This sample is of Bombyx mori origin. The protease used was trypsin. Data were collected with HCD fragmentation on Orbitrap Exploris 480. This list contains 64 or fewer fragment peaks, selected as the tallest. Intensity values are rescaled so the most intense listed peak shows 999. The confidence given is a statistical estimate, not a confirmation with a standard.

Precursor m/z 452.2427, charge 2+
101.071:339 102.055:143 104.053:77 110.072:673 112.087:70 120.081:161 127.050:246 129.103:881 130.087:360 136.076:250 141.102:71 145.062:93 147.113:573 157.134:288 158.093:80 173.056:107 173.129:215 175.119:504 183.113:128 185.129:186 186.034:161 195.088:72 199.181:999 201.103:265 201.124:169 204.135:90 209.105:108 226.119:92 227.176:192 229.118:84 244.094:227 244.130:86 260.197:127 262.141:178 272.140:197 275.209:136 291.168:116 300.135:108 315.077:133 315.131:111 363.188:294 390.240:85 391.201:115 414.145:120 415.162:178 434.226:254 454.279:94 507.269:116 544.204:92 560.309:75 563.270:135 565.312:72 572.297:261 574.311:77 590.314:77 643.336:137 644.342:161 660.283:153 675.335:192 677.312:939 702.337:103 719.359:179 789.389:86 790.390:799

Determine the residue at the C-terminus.
Lysine (K).

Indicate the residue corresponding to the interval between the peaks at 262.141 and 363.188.
Gap: 101.047 | Match: threonine (T) | Residue mass: 101.048

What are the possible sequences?
LLNEATDK
ID confidence: 0.99

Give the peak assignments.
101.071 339 ?
102.055 143 imm(E)
104.053 77 ?
110.072 673 ?
112.087 70 ?
120.081 161 ?
127.050 246 ?
129.103 881 y1-H2O
130.087 360 y1-NH3
136.076 250 ?
141.102 71 ?
145.062 93 ?
147.113 573 y1
157.134 288 ?
158.093 80 ?
173.056 107 ?
173.129 215 ?
175.119 504 ?
183.113 128 ?
185.129 186 ?
186.034 161 ?
195.088 72 ?
199.181 999 a2
201.103 265 ?
201.124 169 ?
204.135 90 ?
209.105 108 y4-NH3++
226.119 92 ?
227.176 192 b2
229.118 84 ?
244.094 227 ?
244.130 86 y2-H2O
260.197 127 ?
262.141 178 y2
272.140 197 ?
275.209 136 ?
291.168 116 ?
300.135 108 ?
315.077 133 ?
315.131 111 internal NEA
363.188 294 y3
390.240 85 ?
391.201 115 ?
414.145 120 ?
415.162 178 ?
434.226 254 y4
454.279 94 ?
507.269 116 ?
544.204 92 ?
560.309 75 ?
563.270 135 y5
565.312 72 ?
572.297 261 ?
574.311 77 ?
590.314 77 ?
643.336 137 ?
644.342 161 ?
660.283 153 y6-NH3
675.335 192 ?
677.312 939 y6
702.337 103 ?
719.359 179 ?
789.389 86 ?
790.390 799 y7